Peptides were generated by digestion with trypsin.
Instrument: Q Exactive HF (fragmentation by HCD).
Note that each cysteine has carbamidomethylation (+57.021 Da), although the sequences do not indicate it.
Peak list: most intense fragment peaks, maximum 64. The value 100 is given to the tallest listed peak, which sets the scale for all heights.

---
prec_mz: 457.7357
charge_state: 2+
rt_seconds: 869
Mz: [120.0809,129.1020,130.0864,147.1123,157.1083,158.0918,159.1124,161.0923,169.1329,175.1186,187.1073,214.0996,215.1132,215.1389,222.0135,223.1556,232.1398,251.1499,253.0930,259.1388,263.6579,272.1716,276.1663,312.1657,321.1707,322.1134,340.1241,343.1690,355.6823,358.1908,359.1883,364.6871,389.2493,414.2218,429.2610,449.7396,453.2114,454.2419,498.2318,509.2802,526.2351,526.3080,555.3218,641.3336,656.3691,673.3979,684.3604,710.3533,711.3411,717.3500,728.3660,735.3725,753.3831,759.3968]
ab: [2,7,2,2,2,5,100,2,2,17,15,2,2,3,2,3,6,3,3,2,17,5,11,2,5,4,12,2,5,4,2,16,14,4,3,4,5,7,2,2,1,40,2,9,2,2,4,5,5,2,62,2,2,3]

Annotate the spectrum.
175.1186 → y1 +R
276.1663 → y2 +T
389.2493 → y3 +I
526.3080 → y4 +H
263.6579 → y4^2+
641.3336 → y5 +D
321.1707 → y5^2+
728.3660 → y6 +S
364.6871 → y6^2+
414.2218 → y7^2+ +V
187.1073 → b2 +SV
157.1083 → y1-18
158.0918 → y1-17
259.1388 → y2-17
509.2802 → y4-17
312.1657 → y5-18^2+
710.3533 → y6-18
711.3411 → y6-17
355.6823 → y6-18^2+
159.1124 → a2
215.1389 → internal-IT
223.1556 → internal-HI-28
251.1499 → internal-HI
253.0930 → internal-DH
322.1134 → internal-SDH-18
340.1241 → internal-SDH
453.2114 → internal-SDHI

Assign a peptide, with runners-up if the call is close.
SVSDHITR
Assignment confidence: very high, 99%
Other candidates: none in contention

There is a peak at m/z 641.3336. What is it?
The peak at m/z 641.3336 is the ion y5, which here means the last 5 residues (DHITR), charge 1+.

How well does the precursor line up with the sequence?
The theoretical m/z is 457.7381, which gives an error of -5.3 ppm.

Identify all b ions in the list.
b2.